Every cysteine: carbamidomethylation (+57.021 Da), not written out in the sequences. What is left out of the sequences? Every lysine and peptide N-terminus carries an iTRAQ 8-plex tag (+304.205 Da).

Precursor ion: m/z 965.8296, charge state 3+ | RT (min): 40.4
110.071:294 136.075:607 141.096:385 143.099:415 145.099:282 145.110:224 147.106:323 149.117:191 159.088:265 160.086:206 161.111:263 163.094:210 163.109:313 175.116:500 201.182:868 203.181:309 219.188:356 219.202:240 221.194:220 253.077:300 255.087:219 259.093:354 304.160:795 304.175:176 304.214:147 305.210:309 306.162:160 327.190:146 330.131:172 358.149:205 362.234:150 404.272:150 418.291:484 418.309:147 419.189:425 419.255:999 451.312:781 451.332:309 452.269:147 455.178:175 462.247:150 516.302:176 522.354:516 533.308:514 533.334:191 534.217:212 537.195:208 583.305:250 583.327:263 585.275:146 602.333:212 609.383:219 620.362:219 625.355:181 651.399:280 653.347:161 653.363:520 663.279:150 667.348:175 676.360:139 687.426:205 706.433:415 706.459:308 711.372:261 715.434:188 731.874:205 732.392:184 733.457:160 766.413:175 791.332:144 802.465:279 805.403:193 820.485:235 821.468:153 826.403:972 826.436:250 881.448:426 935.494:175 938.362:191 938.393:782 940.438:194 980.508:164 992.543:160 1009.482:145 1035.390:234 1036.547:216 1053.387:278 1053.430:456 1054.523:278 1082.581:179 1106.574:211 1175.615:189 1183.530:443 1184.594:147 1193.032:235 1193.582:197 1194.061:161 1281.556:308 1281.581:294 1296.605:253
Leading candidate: NPHPLENSWTFWFDNPSAK, secure, 99%
Mods: only the fixed ones | Chemical formula: C121[13C]14H191N33[15N]2O36 | Monoisotopic mass: 2894.4601 Da | Error: +2.4 ppm | Share of listed intensity explained: 27% | Source protein: Eukaryotic translation initiation factor 4E-1 (eIF4E, K0P2S0) | Location: 54-72 | Taxon: Arachis hypogaea | Order not shown by the fragments: P4-E6, S8-W12
Peak assignments:
- 110.07: imm H
- 159.09: imm W
- 305.21: intact tag
- 327.19: b(3) 2+
- 419.26: b(1)
- 451.31: y(1)
- 516.30: b(2)
- 522.35: y(2)
- 609.38: y(3)
- 653.36: b(3)
- 706.43: y(4)
- 731.87: b(10)-H2O 2+
- 732.39: b(4)-H2O
- 802.47: y(5)-H2O
- 805.40: b(11)-H2O 2+
- 820.49: y(5)
- 826.40: y(18) 3+
- 935.49: y(6)
- 992.54: b(6)
- 1082.58: y(7)
- 1106.57: b(7)
- 1175.62: b(8)-H2O

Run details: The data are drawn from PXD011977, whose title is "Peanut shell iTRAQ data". Material from Arachis hypogaea was analysed. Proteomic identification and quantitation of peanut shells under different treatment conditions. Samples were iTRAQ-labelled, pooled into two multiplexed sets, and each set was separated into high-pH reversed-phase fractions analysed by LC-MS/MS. Conditions of this sample: run type: fraction series; material: shell; extract: high-pH reversed-phase peptide fraction; itraq channels: mixed treatment conditions. The proteins had been digested by trypsin. These spectra were measured on TripleTOF 5600.